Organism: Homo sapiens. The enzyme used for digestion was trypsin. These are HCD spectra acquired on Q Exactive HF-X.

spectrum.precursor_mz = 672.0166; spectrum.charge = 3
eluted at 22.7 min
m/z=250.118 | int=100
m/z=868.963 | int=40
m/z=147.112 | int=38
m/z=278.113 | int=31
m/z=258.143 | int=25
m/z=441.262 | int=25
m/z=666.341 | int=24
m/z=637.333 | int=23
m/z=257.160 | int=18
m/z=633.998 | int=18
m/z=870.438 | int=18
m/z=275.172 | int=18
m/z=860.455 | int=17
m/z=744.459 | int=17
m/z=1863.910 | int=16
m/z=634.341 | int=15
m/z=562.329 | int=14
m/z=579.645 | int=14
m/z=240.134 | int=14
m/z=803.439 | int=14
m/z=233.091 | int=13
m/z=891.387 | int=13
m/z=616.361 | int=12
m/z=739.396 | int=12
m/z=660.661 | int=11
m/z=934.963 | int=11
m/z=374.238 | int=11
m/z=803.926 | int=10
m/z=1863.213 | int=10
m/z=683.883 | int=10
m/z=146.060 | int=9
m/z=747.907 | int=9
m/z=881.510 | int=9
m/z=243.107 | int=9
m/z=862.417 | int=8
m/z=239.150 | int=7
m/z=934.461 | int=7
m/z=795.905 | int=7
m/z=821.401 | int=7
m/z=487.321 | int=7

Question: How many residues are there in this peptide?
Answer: Length: 16 residues.

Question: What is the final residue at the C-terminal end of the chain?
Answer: Lysine (K)

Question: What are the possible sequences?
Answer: NYNQQKDIEHKELVQK (99%)

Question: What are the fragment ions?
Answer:
mz,ion
147.112,y(1)
243.107,int(NQ)
250.118,a(2)
257.160,y(2)-H2O
258.143,y(2)-NH3
275.172,y(2)
278.113,b(2)
374.238,y(3)
441.262,y(7)^2+
487.321,y(4)
562.329,y(9)^2+
579.645,y(14)^3+
616.361,y(5)
633.998,y(15)^3+
666.341,prec-NH3^3+
683.883,y(11)^2+
739.396,y(12)-NH3^2+
744.459,y(6)
747.907,y(12)^2+
803.439,y(13)-NH3^2+
860.455,y(14)-NH3^2+
868.963,y(14)^2+
870.438,b(14)^2+
881.510,y(7)
891.387,b(7)
934.461,b(15)^2+
934.963,b(15)^2+ M+1